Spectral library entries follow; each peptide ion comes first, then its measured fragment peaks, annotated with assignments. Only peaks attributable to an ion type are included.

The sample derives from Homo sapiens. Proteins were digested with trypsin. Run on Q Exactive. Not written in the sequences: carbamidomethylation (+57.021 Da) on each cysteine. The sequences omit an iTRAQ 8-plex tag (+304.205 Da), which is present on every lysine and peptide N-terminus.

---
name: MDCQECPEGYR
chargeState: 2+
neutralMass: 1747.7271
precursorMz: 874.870
peak_mz: [104.053, 112.087, 133.043, 136.076, 158.092, 175.119, 199.108, 227.103, 284.125, 321.155, 378.177, 395.203, 408.256, 436.249, 551.276, 604.272, 621.298, 781.332, 839.362, 910.370, 968.414, 1021.405, 1038.422, 1128.433, 1181.441, 1198.465, 1313.490, 1354.526]
rel_int: [97, 98, 156, 286, 235, 618, 122, 180, 218, 54, 151, 903, 191, 616, 999, 359, 580, 512, 139, 162, 264, 101, 131, 91, 107, 660, 356, 56]
ion: ["imm M", "imm R-NH3", "imm C(cam)", "imm Y", "y1-NH3", "y1", "int. PE-CO", "int. PE", "int. PEG", "y2-NH3", "y3-NH3", "y3", "a1", "b1", "b2", "y5-NH3", "y5", "y6", "b4", "y7", "b5", "y8-NH3", "y8", "b6", "y9-NH3", "y9", "y10", "b8"]
Confidence: 0.99

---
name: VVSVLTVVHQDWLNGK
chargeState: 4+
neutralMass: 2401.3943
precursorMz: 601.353
peak_mz: [110.072, 159.092, 159.113, 169.097, 173.128, 187.108, 201.123, 237.135, 266.125, 305.209, 365.192, 376.283, 381.152, 404.277, 451.314, 480.221, 503.347, 508.336, 572.367, 590.380, 605.353, 619.891, 622.380, 671.435, 689.444, 718.438, 732.928, 741.433, 802.529, 885.568, 903.580, 984.638, 1002.638, 1101.715]
rel_int: [711, 466, 97, 63, 66, 62, 73, 166, 129, 321, 77, 141, 241, 999, 247, 99, 337, 562, 583, 354, 161, 69, 307, 215, 273, 62, 64, 444, 99, 167, 67, 124, 72, 144]
ion: ["imm H", "imm W", "int. VS-CO", "int. VS-H2O", "int. TV-CO", "int. VS", "int. TV", "int. VH", "int. HQ", "intact tag", "int. VHQ", "a1", "int. HQD", "b1", "y1", "int. VHQD", "b2", "y2", "b3-H2O", "b3", "y3-NH3", "b9++", "y3", "b4-H2O", "b4", "y4-NH3", "b11-NH3++", "b11++", "b5", "b6-H2O", "b6", "b7-H2O", "b7", "b8"]
Confidence: 0.99

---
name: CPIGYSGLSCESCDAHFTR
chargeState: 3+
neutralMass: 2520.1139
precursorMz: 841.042
peak_mz: [110.072, 133.043, 136.076, 175.119, 276.167, 305.209, 423.236, 437.245, 465.240, 560.294, 631.329, 647.380, 675.377, 732.399, 746.351, 895.463, 906.382, 993.419, 1039.517, 1122.461]
rel_int: [417, 155, 615, 307, 183, 328, 265, 168, 999, 194, 470, 119, 246, 385, 121, 91, 121, 276, 189, 100]
ion: ["imm H", "imm C(cam)", "imm Y", "y1", "y2", "intact tag", "y3", "a1", "b1", "y4", "y5", "a3", "b3", "b4", "y6", "b5", "y7", "y8", "b7", "y9"]
Confidence: 0.99

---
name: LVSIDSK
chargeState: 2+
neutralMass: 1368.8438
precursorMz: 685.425
peak_mz: [390.298, 418.293, 451.315, 468.272, 489.373, 517.362, 538.347, 586.383, 604.394, 653.373, 699.467, 717.481, 766.460, 832.505, 853.490, 919.541, 952.559]
rel_int: [189, 999, 205, 230, 79, 324, 454, 133, 164, 135, 45, 51, 49, 154, 193, 39, 161]
ion: ["a1", "b1", "y1", "y6-NH3++", "a2", "b2", "y2", "b3-H2O", "b3", "y3", "b4-H2O", "b4", "y4", "b5", "y5", "b6", "y6"]
Confidence: 0.99